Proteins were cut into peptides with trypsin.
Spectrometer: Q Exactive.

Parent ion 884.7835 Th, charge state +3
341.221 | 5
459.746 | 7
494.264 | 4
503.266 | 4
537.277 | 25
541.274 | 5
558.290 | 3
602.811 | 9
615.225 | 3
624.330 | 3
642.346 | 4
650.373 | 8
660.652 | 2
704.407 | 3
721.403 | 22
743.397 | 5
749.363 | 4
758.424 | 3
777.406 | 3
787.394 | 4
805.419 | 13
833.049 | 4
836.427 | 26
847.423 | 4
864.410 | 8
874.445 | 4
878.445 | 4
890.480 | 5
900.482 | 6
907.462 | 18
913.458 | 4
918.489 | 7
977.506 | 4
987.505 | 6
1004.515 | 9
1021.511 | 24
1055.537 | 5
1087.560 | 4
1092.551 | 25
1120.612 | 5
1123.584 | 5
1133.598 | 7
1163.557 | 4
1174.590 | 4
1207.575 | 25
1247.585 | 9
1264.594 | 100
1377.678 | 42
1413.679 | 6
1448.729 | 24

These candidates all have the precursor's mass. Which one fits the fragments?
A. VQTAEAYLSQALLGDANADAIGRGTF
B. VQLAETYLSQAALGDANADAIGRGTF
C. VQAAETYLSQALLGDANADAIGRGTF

The peptide is VQLAETYLSQAALGDANADAIGRGTF (B). The b and y ion matches total 10 for A, 16 for B and 10 for C.

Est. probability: 99%
Identified fragments: y13 at 1264.594 | y14 at 1377.678 | y8 at 836.427 | y12 at 1207.575 | y5 at 537.277 | y11 at 1092.551 | y15 at 1448.729 | y10 at 1021.511 | y7 at 721.403 | y9 at 907.462 | b7 at 805.419 | y13-NH3 at 1247.585 | y6 at 650.373 | b8 at 918.489 | b10 at 1133.598 | b8-H2O at 900.482 | b9-H2O at 987.505 | b3 at 341.221 | b7-H2O at 787.394 | b6 at 642.346 | b6-H2O at 624.330